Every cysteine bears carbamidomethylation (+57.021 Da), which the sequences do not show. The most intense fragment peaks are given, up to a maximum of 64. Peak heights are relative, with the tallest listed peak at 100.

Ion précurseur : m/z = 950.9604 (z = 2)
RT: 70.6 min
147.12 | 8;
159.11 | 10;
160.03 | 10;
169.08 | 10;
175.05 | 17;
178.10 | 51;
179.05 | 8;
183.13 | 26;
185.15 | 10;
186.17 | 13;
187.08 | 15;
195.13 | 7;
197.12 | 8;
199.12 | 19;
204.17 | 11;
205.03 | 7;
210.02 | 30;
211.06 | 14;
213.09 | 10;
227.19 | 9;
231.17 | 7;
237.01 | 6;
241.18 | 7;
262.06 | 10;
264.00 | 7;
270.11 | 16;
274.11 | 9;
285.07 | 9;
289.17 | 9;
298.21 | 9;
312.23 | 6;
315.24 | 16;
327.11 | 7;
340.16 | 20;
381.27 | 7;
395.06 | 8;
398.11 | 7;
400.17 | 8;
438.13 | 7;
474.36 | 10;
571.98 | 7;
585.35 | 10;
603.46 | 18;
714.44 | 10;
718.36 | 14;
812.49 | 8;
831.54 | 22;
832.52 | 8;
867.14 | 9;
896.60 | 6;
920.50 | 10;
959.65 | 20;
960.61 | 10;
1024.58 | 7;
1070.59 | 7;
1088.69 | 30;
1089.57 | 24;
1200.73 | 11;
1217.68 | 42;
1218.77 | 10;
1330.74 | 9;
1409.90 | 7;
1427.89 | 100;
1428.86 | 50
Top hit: GTEGEPLEEQLDESLVR - very high, 99%
Calculated mass: 1899.9062 Da; Precursor mass error: +0.0 ppm; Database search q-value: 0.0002
Marked peaks: 1427.89 -> y12 | 1428.86 -> y12 isotope | 1217.68 -> y10 | 1088.69 -> y9 | 1089.57 -> y9 isotope | 831.54 -> y7 | 959.65 -> y8 | 603.46 -> y5 | 270.11 -> b3-H2O | 718.36 -> y6 | 1200.73 -> y10-NH3 | 474.36 -> b5 or y4 | 1218.77 -> y10 isotope | 714.44 -> y12^2 | 585.35 -> y5-H2O | 960.61 -> y8 isotope | 159.11 -> b2 | 1330.74 -> y11 | 832.52 -> y7 isotope | 327.11 -> b4-H2O | 1409.90 -> y12-H2O | 1070.59 -> b10

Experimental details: Protein cleavage by trypsin. Note that fragmentation was by HCD. The fragment scans are low resolution (about ±0.5 m/z).